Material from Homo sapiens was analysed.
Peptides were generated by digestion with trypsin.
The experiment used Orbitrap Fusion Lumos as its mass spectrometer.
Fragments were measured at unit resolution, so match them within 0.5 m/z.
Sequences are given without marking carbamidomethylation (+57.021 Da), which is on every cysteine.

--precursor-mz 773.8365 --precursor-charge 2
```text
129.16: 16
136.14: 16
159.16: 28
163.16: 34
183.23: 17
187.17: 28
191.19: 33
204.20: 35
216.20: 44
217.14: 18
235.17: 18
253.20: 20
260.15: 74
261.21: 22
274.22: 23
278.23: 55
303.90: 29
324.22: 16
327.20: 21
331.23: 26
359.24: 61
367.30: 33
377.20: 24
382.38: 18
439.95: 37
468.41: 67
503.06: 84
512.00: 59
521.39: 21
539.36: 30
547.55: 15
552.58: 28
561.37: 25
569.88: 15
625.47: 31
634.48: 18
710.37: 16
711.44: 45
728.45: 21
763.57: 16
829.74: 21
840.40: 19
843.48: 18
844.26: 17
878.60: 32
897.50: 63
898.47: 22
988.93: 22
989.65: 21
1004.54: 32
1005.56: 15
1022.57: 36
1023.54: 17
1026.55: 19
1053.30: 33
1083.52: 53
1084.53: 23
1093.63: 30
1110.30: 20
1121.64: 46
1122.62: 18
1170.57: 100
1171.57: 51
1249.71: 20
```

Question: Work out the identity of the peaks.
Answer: 204.20 y(2) +GK, 367.30 y(3) +Y, 468.41 y(4) +T, 539.36 y(5) +A, 711.44 y(7) +GD, 840.40 y(8) +E, 897.50 y(9) +G, 1026.55 y(10) +E, 1083.52 y(11) +G, 1170.57 y(12) +S, 191.19 b(1) +(+43.01)-F, 278.23 b(2) +S, 377.20 b(3) +V, 129.16 y(1)-H2O, 187.17 y(2)-NH3, 260.15 b(2)-H2O, 359.24 b(3)-H2O, 163.16 a(1), 521.39 b(5) or y(5)-H2O, 136.14 immonium Y, 898.47 y(9) M+1, 1084.53 y(11) M+1, 1171.57 y(12) M+1

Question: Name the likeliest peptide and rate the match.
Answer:
1. (+43.01)-FSVSGEGEGDATYGK, fairly high